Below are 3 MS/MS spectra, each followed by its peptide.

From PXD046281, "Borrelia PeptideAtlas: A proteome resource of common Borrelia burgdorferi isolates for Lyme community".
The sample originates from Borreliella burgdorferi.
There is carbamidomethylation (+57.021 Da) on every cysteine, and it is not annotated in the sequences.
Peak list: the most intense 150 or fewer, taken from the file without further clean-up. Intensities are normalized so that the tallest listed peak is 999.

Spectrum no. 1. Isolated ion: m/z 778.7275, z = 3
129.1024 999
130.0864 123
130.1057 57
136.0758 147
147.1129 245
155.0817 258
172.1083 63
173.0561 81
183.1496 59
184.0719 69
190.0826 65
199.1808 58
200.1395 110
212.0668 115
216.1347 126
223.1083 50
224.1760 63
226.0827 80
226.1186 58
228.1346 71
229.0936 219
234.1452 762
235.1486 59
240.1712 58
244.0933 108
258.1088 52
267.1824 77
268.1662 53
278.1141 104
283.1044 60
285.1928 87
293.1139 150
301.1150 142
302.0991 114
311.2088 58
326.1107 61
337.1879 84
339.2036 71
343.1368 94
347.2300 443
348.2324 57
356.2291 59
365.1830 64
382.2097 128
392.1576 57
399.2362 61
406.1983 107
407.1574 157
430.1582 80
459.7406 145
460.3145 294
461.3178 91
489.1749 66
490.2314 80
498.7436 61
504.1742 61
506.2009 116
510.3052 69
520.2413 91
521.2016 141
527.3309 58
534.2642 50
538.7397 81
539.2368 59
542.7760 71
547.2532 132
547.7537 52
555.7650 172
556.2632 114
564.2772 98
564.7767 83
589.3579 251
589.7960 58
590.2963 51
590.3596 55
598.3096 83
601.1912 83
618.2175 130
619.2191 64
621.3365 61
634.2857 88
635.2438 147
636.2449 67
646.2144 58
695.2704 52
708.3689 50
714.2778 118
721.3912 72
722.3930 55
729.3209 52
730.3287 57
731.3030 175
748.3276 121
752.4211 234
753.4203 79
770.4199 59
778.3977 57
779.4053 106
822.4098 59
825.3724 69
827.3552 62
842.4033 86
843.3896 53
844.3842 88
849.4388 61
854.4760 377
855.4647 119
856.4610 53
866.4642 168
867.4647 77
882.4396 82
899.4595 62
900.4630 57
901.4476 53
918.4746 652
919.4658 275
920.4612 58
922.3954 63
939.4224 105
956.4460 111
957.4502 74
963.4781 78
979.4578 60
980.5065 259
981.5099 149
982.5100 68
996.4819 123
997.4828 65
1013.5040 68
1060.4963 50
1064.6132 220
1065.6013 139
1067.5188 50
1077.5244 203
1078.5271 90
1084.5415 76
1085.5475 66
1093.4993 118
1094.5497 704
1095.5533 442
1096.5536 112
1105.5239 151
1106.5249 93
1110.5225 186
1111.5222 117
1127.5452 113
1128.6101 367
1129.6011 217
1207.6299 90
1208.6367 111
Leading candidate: [Acetyl]-KLN[Deamidated]KENENNINNNYEIISK (strong); alternatively [Acetyl]-KLNKEN[Deamidated]ENNINNNYEIISK (very weak)
Same sequence; the site is what is uncertain.
Mods: acetylation on the N-terminus and deamidation on N3
What each peak is (best match): 129.1024 is y1-H2O | 234.1452 is y2 | 1094.5497 is y9 | 347.2300 is y3 | 1095.5533 is y9 isotope | 460.3145 is y4 | 980.5065 is y8 | 589.3579 is y5 | 147.1129 is y1 | 752.4211 is y6 | 1077.5244 is y9-NH3 | 1110.5225 is b9-NH3 | 555.7650 is b9-NH3(2+) | 866.4642 is y7 | 407.1574 is NYE internal | 981.5099 is y8 isotope | 136.0758 is immonium Y | 521.2016 is NNYE internal | 216.1347 is y2-H2O | 130.0864 is y1-NH3 | 1111.5222 is b9-NH3 isotope | 506.2009 is NNNY internal | 556.2632 is b9-NH3(2+) isotope | 1127.5452 is b9 | 1096.5536 is y9 2nd isotope | 1208.6367 is y10 isotope | 406.1983 is YEI internal | 564.2772 is b9(2+) | 343.1368 is NNN internal | 461.3178 is y4 isotope | 520.2413 is NYEI internal | 1078.5271 is y9-NH3 isotope | 1207.6299 is y10 | 564.7767 is b9(2+) isotope | 753.4203 is y6 isotope | 963.4781 is y8-NH3 | 867.4647 is y7 isotope | 982.5100 is y8 2nd isotope | 1013.5040 is b8 | 899.4595 is b7 | 849.4388 is y7-NH3 | 498.7436 is b8-NH3(2+) | 235.1486 is y2 isotope | 130.1057 is y1-H2O isotope | 900.4630 is b7 isotope | 348.2324 is y3 isotope | 392.1576 is NNY internal | 590.3596 is y5 isotope

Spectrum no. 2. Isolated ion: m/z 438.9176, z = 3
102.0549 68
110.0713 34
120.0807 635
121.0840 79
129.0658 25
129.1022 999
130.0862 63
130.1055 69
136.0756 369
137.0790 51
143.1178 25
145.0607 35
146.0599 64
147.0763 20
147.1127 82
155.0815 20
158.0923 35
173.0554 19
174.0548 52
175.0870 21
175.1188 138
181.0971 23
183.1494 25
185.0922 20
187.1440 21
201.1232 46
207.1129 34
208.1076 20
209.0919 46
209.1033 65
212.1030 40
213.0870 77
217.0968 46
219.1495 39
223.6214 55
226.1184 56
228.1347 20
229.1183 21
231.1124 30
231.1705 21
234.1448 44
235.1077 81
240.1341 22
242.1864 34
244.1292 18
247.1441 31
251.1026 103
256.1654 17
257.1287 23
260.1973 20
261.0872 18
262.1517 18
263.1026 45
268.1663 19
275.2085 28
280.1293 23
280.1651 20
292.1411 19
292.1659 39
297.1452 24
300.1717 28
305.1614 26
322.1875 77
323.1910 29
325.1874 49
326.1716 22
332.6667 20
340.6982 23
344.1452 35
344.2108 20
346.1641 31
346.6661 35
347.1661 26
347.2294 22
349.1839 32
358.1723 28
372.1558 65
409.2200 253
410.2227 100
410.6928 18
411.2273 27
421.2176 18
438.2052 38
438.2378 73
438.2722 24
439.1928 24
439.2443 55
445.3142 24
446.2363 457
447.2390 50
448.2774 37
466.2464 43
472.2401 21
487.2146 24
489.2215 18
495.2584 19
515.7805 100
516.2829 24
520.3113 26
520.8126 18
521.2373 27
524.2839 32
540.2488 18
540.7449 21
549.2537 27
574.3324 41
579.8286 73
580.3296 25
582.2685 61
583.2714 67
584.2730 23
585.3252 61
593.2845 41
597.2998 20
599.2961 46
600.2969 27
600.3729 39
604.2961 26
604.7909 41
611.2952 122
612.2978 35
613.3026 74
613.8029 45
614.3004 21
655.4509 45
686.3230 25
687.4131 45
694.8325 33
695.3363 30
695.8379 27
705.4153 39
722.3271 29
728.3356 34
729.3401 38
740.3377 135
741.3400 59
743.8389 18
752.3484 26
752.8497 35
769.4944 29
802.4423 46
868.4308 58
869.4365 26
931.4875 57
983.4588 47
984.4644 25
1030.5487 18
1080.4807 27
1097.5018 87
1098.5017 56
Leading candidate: [Acetyl]-IKVEDLKPSSR isolated at M+1 (very strong)
Mods: acetylation on the N-terminus
What each peak is: 446.2363 is y4 | 175.1188 is y1 | 515.7805 is y9(2+) | 579.8286 is y10(2+) | 102.0549 is immonium E | 931.4875 is y8 | 223.6214 is y4(2+) | 447.2390 is y4 isotope | 802.4423 is y7 | 687.4131 is y6 | 466.2464 is y8(2+) | 574.3324 is y5 | 158.0923 is y1-NH3 | 349.1839 is y3 | 580.3296 is y10(2+) isotope | 516.2829 is y9(2+) isotope | 344.2108 is y6(2+) | 262.1517 is y2 | 1030.5487 is y9

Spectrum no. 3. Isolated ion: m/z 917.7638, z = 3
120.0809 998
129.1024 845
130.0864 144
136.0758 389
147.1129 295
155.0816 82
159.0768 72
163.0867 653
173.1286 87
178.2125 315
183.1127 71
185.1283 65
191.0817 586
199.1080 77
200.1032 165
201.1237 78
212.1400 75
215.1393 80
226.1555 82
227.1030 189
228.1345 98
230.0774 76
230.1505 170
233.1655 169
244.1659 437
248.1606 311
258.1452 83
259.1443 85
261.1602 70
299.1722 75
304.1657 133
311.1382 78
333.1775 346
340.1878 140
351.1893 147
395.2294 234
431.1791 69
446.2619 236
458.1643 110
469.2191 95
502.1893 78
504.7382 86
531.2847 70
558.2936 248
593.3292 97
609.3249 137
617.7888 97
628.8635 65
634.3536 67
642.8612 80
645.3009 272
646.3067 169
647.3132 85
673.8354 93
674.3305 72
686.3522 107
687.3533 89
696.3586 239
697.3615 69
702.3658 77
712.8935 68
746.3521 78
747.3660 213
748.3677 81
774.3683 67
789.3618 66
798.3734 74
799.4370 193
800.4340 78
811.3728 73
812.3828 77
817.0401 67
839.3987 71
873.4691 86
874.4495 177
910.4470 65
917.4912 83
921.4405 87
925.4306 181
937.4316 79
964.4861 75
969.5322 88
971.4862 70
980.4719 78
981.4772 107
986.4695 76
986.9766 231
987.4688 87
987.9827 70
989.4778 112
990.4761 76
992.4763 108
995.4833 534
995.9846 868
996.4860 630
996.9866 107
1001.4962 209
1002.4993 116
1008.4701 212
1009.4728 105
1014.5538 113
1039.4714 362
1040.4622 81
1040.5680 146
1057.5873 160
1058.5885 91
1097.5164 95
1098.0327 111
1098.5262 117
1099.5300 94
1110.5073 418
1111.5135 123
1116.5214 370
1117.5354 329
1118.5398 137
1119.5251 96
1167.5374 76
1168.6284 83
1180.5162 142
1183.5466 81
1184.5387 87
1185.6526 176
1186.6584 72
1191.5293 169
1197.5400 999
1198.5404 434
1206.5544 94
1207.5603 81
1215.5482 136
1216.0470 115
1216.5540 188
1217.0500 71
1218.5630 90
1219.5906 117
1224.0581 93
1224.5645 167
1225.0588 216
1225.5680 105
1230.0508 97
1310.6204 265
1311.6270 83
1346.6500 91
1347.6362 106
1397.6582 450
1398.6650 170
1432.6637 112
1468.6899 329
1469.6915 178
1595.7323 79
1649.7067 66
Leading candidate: [Acetyl]-FLNNN[Deamidated]DPRFEDTKDSDLQYFTK isolated at M+1 (strong)
Mods: acetylation on the N-terminus and deamidation on N5
What each peak is: 120.0809 is immonium F | 995.9846 is y16(2+) isotope | 129.1024 is y1-H2O | 996.4860 is y16(2+) 2nd isotope | 995.4833 is y16(2+) | 1110.5073 is y18(2+) | 136.0758 is immonium Y | 1116.5214 is y9 | 1117.5354 is y9 isotope | 248.1606 is y2 | 147.1129 is y1 | 645.3009 is PRFED internal | 558.2936 is y4 | 395.2294 is y3 | 986.9766 is y16-NH3(2+) | 1225.0588 is y20(2+) isotope | 747.3660 is PRFEDT internal isotope | 1001.4962 is y8 | 799.4370 is y6 | 1216.5540 is y20-H2O(2+) 2nd isotope | 230.1505 is y2-H2O | 646.3067 is PRFED internal isotope | 1224.5645 is y20(2+) | 130.0864 is y1-NH3 | 1118.5398 is y9 2nd isotope | 1215.5482 is y20-H2O(2+) | 1002.4993 is y8 isotope | 1216.0470 is y20-H2O(2+) isotope | 996.9866 is y16(2+) 3rd isotope | 686.3522 is y5 | 1225.5680 is y20(2+) 2nd isotope | 1119.5251 is y9 3rd isotope | 687.3533 is y5 isotope | 987.4688 is y16-NH3(2+) isotope | 647.3132 is PRFED internal 2nd isotope | 748.3677 is PRFEDT internal 2nd isotope | 746.3521 is PRFEDT internal | 800.4340 is y6 isotope | 1167.5374 is y19(2+) | 986.4695 is y16-H2O(2+) | 1217.0500 is y20-H2O(2+) 3rd isotope | 987.9827 is y16-NH3(2+) 2nd isotope | 431.1791 is DSDL internal